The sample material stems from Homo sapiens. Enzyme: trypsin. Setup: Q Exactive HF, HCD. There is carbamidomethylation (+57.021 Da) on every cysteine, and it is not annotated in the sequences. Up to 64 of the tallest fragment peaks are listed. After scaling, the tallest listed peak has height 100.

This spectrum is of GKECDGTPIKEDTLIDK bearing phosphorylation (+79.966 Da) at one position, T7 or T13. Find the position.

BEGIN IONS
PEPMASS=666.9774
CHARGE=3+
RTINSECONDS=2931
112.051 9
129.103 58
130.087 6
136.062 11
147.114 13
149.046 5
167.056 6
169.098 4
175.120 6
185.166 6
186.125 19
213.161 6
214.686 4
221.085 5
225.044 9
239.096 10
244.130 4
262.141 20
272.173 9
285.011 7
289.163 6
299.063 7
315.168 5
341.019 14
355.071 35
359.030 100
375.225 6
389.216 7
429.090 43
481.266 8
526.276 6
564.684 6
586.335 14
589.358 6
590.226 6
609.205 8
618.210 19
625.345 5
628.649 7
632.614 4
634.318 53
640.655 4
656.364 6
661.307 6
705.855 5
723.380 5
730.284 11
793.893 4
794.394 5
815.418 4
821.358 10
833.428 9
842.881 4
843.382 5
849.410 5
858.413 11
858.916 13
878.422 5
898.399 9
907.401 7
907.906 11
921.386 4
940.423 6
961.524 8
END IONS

The site that agrees with y8++ at 481.266, y10++ at 586.335 and y7 at 833.428 is T7 and not T13. Modified at T7: GKECDGT(ph)PIKEDTLIDK.

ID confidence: 99%
Marked peaks: 129.10 y1-H2O, 130.09 y1-NH3, 147.11 y1, 169.10 b2-NH3, 186.13 b2, 244.13 y2-H2O, 262.14 y2, 315.17 b3, 375.23 y3, 481.27 y8++, 586.34 y10++, 589.36 y5, 590.23 b5, 634.32 p-H3PO4+++, 656.36 y12-H3PO4++, 661.31 p-NH3+++, 730.28 b7-H3PO4, 793.89 y14-H3PO4++, 794.39 y14-H3PO4++ 13C, 815.42 y7-H2O, 833.43 y7, 842.88 y14++, 843.38 y14++ 13C, 858.41 y15-H3PO4++, 858.92 y15-H3PO4++ 13C, 898.40 y15-H2O++, 907.40 y15++, 907.91 y15++ 13C, 940.42 b9-H3PO4, 961.52 y8